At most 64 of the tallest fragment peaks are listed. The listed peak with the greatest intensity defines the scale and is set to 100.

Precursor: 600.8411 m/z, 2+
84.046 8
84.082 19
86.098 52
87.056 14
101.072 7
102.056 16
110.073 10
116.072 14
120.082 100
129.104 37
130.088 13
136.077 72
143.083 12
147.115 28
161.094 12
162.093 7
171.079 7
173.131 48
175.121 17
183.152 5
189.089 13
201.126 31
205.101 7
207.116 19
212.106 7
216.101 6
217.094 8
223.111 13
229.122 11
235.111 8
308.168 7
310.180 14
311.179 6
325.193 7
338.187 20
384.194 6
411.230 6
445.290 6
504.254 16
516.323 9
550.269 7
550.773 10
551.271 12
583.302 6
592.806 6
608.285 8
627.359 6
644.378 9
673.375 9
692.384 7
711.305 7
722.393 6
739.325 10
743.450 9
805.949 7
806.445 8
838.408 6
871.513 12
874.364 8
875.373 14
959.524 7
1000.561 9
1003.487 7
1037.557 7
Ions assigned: 147.12 -> y1+ | 445.29 -> y4+ | 516.32 -> y5+ | 644.38 -> y6+ | 743.45 -> y7+ | 871.51 -> y9+ | 1000.56 -> y10+ | 201.13 -> b2+ | 129.10 -> y1-H2O+ | 130.09 -> y1-NH3+ | 627.36 -> y6-NH3+ | 173.13 -> a2+ | 84.05 -> imm E-H2O | 84.08 -> imm K-NH3 | 86.10 -> imm L/I | 101.07 -> imm Q | 102.06 -> imm E
Rank 1: SLEGAVQAGQLK
Confidence: confident
Close rivals: none close
Formula: C51H89N15O18
Theoretical neutral mass: 1199.6510 Da
Precursor error: +13.9 ppm
Matched intensity: 35%
Protein's organism: Homo sapiens
Peptide ends: one end was not made by the enzyme
Residues the ladder does not order: S1-L2, G4-A5, G9-L11

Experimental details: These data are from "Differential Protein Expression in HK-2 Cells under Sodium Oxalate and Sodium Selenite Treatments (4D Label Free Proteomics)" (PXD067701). The sample was sourced from Homo sapiens. Conditions of this sample: strain: HK-2; material: cells; treatment: sodium oxalate. The enzyme used for digestion was trypsin. For these measurements the instrument was Q Exactive and fragmentation was done by HCD.